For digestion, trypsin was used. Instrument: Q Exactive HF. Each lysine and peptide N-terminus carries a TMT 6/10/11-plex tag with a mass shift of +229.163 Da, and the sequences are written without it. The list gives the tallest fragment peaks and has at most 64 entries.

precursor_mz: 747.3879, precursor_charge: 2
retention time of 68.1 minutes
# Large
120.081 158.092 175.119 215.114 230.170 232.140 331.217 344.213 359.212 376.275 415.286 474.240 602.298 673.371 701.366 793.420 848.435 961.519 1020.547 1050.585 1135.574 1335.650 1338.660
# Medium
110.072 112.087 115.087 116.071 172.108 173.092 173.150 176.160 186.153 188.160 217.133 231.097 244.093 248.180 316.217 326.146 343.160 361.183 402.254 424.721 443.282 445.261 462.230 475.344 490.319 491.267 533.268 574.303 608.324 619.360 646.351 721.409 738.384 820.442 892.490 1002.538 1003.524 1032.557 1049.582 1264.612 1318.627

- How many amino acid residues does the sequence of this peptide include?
  11 residues long.

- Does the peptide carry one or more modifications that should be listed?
  Negative.

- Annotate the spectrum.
  m/z 112.087: immonium R-17
m/z 120.081: immonium F
m/z 158.092: y1-17
m/z 173.092: AT internal
m/z 175.119: y1
m/z 215.114: y2-17
m/z 230.170: whole tag
m/z 231.097: TE internal
m/z 232.140: y2
m/z 244.093: DQ internal
m/z 331.217: a1
m/z 343.160: DQV internal
m/z 359.212: b1
m/z 361.183: y3
m/z 462.230: y4
m/z 474.240: b2
m/z 533.268: y5
m/z 574.303: a3
m/z 602.298: b3
m/z 646.351: y6
m/z 673.371: a4
m/z 701.366: b4
m/z 738.384: precursor-18^2+
m/z 793.420: y7
m/z 820.442: a5
m/z 848.435: b5
m/z 892.490: y8
m/z 961.519: b6
m/z 1002.538: y9-18
m/z 1003.524: y9-17
m/z 1020.547: y9
m/z 1032.557: b7
m/z 1135.574: y10

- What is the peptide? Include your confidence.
  1) EDQVFLATEGR | 99%